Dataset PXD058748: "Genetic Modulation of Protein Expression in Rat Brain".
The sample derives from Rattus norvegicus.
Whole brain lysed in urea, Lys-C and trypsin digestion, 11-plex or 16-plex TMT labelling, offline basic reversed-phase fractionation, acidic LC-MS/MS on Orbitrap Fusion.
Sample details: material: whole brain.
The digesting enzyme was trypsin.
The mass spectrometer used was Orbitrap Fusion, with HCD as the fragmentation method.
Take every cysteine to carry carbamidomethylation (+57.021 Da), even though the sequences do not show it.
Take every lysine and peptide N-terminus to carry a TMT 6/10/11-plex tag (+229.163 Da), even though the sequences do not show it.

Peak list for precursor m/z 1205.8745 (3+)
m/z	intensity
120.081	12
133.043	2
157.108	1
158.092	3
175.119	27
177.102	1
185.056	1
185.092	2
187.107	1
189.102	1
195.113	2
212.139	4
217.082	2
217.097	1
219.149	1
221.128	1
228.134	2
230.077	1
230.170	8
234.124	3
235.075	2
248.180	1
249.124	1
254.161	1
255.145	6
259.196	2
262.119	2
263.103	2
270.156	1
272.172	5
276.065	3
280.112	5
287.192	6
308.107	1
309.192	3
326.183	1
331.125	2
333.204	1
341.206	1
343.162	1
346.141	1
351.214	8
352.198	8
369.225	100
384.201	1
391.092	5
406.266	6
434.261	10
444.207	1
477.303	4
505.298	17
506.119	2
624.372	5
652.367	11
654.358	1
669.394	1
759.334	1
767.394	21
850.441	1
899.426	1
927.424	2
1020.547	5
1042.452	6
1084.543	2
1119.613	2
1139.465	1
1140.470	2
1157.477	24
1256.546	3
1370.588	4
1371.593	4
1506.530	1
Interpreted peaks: 175.119 -> y1; 272.172 -> y2; 369.225 -> y3; 287.192 -> b1; 434.261 -> b2; 505.298 -> b3; 652.367 -> b4; 767.394 -> b5; 927.424 -> b6; 1042.452 -> b7; 1157.477 -> b8; 1256.546 -> b9; 1370.588 -> b10; 157.108 -> y1-H2O; 158.092 -> y1-NH3; 254.161 -> y2-H2O; 255.145 -> y2-NH3; 351.214 -> y3-H2O; 352.198 -> y3-NH3; 1084.543 -> y10-CH4SO; 1139.465 -> b8-H2O; 259.196 -> a1; 406.266 -> a2; 477.303 -> a3; 624.372 -> a4; 899.426 -> a6; 195.113 -> int. PP; 217.082 -> int. TD; 221.128 -> int. FT-CO; 228.134 -> int. NL; 230.077 -> int. DN; 234.124 -> int. NF-CO; 235.075 -> int. M(ox)S; 249.124 -> int. FT; 262.119 -> int. NF; 263.103 -> int. FD; 276.065 -> int. DC; 280.112 -> int. CF-CO; 308.107 -> int. CF; 331.125 -> int. TDN; 343.162 -> int. DNL; 391.092 -> int. DCD; 444.207 -> int. TDNL; 506.119 -> int. DCDD; 120.081 -> imm(F); 133.043 -> imm(C(cam)); 230.170 -> tag ion; 1371.593 -> b10+i
Plausible peptides:
  GFAFDCDDVNFTTDNLCFVGLM(ox)SM(ox)IDPPR (0.90)
Elemental formula: C154[13C]4H236N37[15N]O51S4; Calculated monoisotopic mass: 3614.6029 Da; Precursor mass error: -0.3 ppm; Matched intensity: 90%; Backbone bonds with an ion: 13 of 28; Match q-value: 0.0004; Source protein: Sodium/potassium-transporting ATPase subunit alpha-3 (Atp1a3, P06687); Organism: Rattus norvegicus